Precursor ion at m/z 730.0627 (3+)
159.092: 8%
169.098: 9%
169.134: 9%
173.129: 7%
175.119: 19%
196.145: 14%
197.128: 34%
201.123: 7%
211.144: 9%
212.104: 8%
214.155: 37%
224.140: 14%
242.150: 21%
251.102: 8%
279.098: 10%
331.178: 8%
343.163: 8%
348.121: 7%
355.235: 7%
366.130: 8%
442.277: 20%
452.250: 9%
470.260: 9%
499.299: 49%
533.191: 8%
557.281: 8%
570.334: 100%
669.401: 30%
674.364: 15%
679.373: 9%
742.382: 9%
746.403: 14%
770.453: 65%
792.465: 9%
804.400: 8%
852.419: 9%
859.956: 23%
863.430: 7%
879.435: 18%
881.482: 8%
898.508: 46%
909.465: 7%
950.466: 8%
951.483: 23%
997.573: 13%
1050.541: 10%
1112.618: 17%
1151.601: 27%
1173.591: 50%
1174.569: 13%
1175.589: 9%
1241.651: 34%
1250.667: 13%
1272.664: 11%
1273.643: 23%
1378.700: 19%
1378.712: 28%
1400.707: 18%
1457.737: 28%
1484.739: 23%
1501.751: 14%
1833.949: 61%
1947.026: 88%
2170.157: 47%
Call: QLLDGGLLHEDVQTVAGPGLR, probability 99%
Modified residues: none
Molecular formula: C95H158N28O31
Error: +0.7 ppm
Explained intensity: 68%
Bond coverage: 15 of 20
Precursor neutral mass: 2187.166 Da
Annotation:
159.092: 8% = ?
169.098: 9% = ?
169.134: 9% = ?
173.129: 7% = TV-CO internal
175.119: 19% = y1
196.145: 14% = ?
197.128: 34% = ?
201.123: 7% = TV internal
211.144: 9% = ?
212.104: 8% = GPG internal
214.155: 37% = a2
224.140: 14% = b2-H2O
242.150: 21% = b2
251.102: 8% = ?
279.098: 10% = ?
331.178: 8% = ?
343.163: 8% = DVQ internal
348.121: 7% = ?
355.235: 7% = b3
366.130: 8% = ?
442.277: 20% = y4
452.250: 9% = b4-H2O
470.260: 9% = b4
499.299: 49% = y5
533.191: 8% = ?
557.281: 8% = ?
570.334: 100% = y6
669.401: 30% = y7
674.364: 15% = ?
679.373: 9% = b7-H2O
742.382: 9% = ?
746.403: 14% = y14 2+
770.453: 65% = y8
792.465: 9% = b8-H2O
804.400: 8% = ?
852.419: 9% = ?
859.956: 23% = y17 2+
863.430: 7% = ?
879.435: 18% = ?
881.482: 8% = y9-NH3
898.508: 46% = y9
909.465: 7% = ?
950.466: 8% = ?
951.483: 23% = ?
997.573: 13% = y10
1050.541: 10% = ?
1112.618: 17% = y11
1151.601: 27% = ?
1173.591: 50% = b11-H2O
1174.569: 13% = b11-NH3
1175.589: 9% = ?
1241.651: 34% = y12
1250.667: 13% = ?
1272.664: 11% = b12-H2O
1273.643: 23% = b12-NH3
1378.700: 19% = ?
1378.712: 28% = y13
1400.707: 18% = b13-H2O
1457.737: 28% = ?
1484.739: 23% = ?
1501.751: 14% = b14-H2O
1833.949: 61% = y18
1947.026: 88% = y19
2170.157: 47% = ?

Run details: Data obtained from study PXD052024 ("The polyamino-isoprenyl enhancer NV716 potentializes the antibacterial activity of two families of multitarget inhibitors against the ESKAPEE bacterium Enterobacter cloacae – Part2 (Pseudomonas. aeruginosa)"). The sample originates from Pseudomonas aeruginosa BWHPSA046. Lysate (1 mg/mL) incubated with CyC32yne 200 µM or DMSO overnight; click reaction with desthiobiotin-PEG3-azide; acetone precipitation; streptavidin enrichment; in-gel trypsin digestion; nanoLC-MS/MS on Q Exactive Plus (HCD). Digestion enzyme: trypsin. Spectra from Q Exactive Plus. Fragments with a clear isotope pattern were recalculated as singly charged ions.